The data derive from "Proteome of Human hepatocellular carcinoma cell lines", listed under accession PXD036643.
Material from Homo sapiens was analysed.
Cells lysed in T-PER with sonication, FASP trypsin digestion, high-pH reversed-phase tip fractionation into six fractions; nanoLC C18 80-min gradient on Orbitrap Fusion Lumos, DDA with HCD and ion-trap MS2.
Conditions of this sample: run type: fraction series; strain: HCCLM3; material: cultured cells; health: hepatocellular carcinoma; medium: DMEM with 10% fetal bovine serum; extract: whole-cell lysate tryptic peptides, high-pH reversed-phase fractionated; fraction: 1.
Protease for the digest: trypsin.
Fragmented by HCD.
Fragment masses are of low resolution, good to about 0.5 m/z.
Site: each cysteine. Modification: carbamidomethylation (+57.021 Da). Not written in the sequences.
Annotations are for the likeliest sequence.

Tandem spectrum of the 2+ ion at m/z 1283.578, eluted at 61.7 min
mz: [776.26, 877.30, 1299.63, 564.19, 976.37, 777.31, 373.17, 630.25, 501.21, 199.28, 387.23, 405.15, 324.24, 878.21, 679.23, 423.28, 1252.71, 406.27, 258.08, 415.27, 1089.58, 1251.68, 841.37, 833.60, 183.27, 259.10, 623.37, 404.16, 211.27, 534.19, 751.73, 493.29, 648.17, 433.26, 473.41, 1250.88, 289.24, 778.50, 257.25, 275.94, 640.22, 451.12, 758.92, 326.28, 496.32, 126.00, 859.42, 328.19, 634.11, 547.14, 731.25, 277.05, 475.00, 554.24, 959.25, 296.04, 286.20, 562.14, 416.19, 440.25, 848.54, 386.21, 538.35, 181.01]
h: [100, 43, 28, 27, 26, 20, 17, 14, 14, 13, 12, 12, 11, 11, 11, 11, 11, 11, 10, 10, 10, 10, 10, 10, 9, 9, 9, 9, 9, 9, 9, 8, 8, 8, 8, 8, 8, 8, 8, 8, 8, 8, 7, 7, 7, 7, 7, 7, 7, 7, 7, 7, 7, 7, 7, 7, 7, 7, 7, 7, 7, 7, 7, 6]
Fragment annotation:
404.16  y(3) +QEK
564.19  y(4) +C
679.23  y(5) +D
776.26  y(6) +P
877.30  y(7) +T
976.37  y(8) +V
1089.58  y(9) +I
1299.63  y(11) +PL
451.12  b(4)
258.08  y(2)-H2O
386.21  y(3)-H2O
387.23  y(3)-NH3
547.14  y(4)-NH3
859.42  y(7)-H2O
286.20  b(3)-H2O
433.26  b(4)-H2O
562.14  b(5)-H2O
777.31  y(6) isotope
878.21  y(7) isotope
Likeliest peptide: ESSFEESNIEDPLIVTPDCQEK (good)
Modified residues: only the fixed ones
Molecular formula: C108H168N26O44S
Calculated monoisotopic mass: 2565.1428 Da
Matched intensity: 48%
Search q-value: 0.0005
Protein match: Serine/threonine-protein kinase greatwall (MASTL, Q96GX5)
Protein positions: 596-617
Taxon: Homo sapiens
Observed mass: 2565.141 Da